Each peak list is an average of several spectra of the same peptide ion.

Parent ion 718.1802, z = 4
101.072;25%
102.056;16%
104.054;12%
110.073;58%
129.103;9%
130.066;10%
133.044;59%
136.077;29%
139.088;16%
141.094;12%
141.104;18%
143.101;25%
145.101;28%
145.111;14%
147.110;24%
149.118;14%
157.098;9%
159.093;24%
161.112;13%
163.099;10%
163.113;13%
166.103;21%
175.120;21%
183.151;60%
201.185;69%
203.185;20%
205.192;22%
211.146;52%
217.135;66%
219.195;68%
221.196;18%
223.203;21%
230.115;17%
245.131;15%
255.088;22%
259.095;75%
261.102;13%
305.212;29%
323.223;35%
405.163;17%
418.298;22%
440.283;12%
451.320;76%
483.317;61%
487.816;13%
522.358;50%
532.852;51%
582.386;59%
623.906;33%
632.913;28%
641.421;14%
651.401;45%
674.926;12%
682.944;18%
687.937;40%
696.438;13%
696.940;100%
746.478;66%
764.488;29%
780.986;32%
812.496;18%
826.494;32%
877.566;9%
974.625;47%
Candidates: {"[+304.2054]-K[+304.2054]LDVVTQVC[+57.0215]PFPLIEAK[+304.2054]": "99%"}
Mods: an iTRAQ 8-plex tag on the N-terminus, an iTRAQ 8-plex tag on K1, carbamidomethylation on C9 and an iTRAQ 8-plex tag on K17; Chemical formula: C111[13C]21H221N30[15N]3O34S; Calculated mass: 2868.6915 Da; Protein: Putative sulfur carrier protein TsuB (tsuB, P33014); Species: Escherichia coli; Order not fixed by the main ion series: K1-D3, P10-F11
Peak identities:
101.072;25% <Imm-Q>
102.056;16% <Imm-E>
104.054;12% <unknown>
110.073;58% <unknown>
129.103;9% <unknown>
130.066;10% <unknown>
133.044;59% <Imm-C(cam)>
136.077;29% <unknown>
139.088;16% <unknown>
141.094;12% <unknown>
141.104;18% <unknown>
143.101;25% <unknown>
145.101;28% <unknown>
145.111;14% <unknown>
147.110;24% <unknown>
149.118;14% <unknown>
157.098;9% <unknown>
159.093;24% <unknown>
161.112;13% <unknown>
163.099;10% <unknown>
163.113;13% <unknown>
166.103;21% <unknown>
175.120;21% <unknown>
183.151;60% <unknown>
201.185;69% <unknown>
203.185;20% <unknown>
205.192;22% <unknown>
211.146;52% <unknown>
217.135;66% <unknown>
219.195;68% <unknown>
221.196;18% <unknown>
223.203;21% <unknown>
230.115;17% <unknown>
245.131;15% <unknown>
255.088;22% <unknown>
259.095;75% <unknown>
261.102;13% <unknown>
305.212;29% <cleaved tag>
323.223;35% <unknown>
405.163;17% <int(C[+57.0215]PF)>
418.298;22% <unknown>
440.283;12% <unknown>
451.320;76% <y1>
483.317;61% <b3^2>
487.816;13% <y6^2>
522.358;50% <y2>
532.852;51% <b4^2>
582.386;59% <b5^2>
623.906;33% <b6-18^2>
632.913;28% <b6^2>
641.421;14% <unknown>
651.401;45% <y3>
674.926;12% <unknown>
682.944;18% <unknown>
687.937;40% <b7-18^2>
696.438;13% <unknown>
696.940;100% <b7^2>
746.478;66% <b8^2>
764.488;29% <y4>
780.986;32% <unknown>
812.496;18% <unknown>
826.494;32% <b9^2>
877.566;9% <y5>
974.625;47% <y6>

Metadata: Taxon: Escherichia coli. Fragmentation type: HCD.